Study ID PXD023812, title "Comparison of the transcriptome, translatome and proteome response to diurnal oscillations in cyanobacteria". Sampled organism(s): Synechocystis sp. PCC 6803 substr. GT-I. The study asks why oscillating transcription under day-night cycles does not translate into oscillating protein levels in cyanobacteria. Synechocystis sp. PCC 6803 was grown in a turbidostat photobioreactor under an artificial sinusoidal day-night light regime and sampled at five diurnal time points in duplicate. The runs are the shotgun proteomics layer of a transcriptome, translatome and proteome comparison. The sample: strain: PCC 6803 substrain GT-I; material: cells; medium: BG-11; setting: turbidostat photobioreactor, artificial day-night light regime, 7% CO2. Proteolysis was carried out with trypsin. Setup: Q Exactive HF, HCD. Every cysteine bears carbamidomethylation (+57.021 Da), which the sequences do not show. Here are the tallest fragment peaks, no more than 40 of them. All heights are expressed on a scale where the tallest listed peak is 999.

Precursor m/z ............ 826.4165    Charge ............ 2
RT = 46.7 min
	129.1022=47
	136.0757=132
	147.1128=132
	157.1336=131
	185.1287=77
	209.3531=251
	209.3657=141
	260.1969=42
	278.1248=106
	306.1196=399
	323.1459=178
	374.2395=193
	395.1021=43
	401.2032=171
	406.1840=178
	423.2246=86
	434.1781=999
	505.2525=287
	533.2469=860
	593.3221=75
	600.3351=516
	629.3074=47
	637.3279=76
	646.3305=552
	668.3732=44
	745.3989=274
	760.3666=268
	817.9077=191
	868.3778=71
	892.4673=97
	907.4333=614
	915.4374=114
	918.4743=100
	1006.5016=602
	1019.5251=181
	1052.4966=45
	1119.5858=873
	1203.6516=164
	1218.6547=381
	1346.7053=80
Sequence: [-17.0265]-QGHQVLVFCPEGGLK (confidence 99%)
Mods: cyclisation to pyroglutamate on the N-terminus
Formula: C74H114N20O21S
Mass error: -0.2 ppm
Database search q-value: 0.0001
Taxon: Synechocystis sp.
Observed mass: 1650.818 Da
Order not fixed by the main ion series: Q1-H3, P10-E11
Ions assigned: y1-H2O = 129.10; y1 = 147.11; y2 = 260.20; a3 = 278.12; b3 = 306.12; int GHQ = 323.15; y4 = 374.24; a4 = 406.18; b4 = 434.18; a5 = 505.25; b5 = 533.25; y6 = 600.34; b6-NH3 = 629.31; b6 = 646.33; b7 = 745.40; y7 = 760.37; p-NH3^2 = 817.91; b8 = 892.47; y8 = 907.43; y9 = 1006.50; b9 = 1052.50; y10 = 1119.59; y11 = 1218.65; y12 = 1346.71